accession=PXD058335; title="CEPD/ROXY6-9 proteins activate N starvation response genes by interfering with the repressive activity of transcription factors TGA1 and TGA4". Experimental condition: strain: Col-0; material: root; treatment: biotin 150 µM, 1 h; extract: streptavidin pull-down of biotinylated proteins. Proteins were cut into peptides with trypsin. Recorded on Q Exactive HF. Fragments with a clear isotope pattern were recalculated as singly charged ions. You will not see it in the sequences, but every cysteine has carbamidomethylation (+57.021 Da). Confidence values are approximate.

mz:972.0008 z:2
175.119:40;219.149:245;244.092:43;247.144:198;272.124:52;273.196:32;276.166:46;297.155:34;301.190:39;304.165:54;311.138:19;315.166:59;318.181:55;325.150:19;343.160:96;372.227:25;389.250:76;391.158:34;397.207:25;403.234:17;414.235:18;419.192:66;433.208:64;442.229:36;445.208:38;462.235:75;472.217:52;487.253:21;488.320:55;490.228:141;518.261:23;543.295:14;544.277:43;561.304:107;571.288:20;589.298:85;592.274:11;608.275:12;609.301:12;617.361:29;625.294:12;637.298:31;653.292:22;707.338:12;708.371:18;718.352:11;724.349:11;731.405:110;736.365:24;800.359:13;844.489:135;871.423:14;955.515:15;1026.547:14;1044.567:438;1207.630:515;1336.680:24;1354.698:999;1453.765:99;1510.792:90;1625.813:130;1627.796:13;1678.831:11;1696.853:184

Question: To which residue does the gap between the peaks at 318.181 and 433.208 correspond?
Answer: It works out to 115.027, which fits aspartate (D) (residue mass 115.027).

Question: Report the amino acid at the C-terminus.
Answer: Arginine, R.

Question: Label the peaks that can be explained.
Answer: 175.119 (y1), 276.166 (y2), 389.250 (y3), 488.320 (y4), 617.361 (y5), 731.405 (y6), 844.489 (y7), 1044.567 (y9), 1207.630 (y10), 1354.698 (y11), 1453.765 (y12), 1510.792 (y13), 1625.813 (y14), 1696.853 (y15), 247.144 (b2), 318.181 (b3), 433.208 (b4), 490.228 (b5), 589.298 (b6), 736.365 (b7), 372.227 (y3-NH3), 955.515 (y8-H2O), 1026.547 (y9-H2O), 1336.680 (y11-H2O), 1678.831 (y15-H2O), 472.217 (b5-H2O), 571.288 (b6-H2O), 718.352 (b7-H2O), 219.149 (a2), 462.235 (a5), 561.304 (a6), 708.371 (a7), 244.092 (int. NE), 272.124 (int. DGV), 304.165 (int. GVF), 311.138 (int. FY), 325.150 (int. NEV-H2O), 343.160 (int. NEV), 419.192 (int. DGVF)

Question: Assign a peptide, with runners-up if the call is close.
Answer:
1. FVADGVFYAELNEVLTR 99%

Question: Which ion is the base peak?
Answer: m/z 1354.698 = y11; the last 11 residues (FYAELNEVLTR), charge 1+.

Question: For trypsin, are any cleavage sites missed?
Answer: Zero.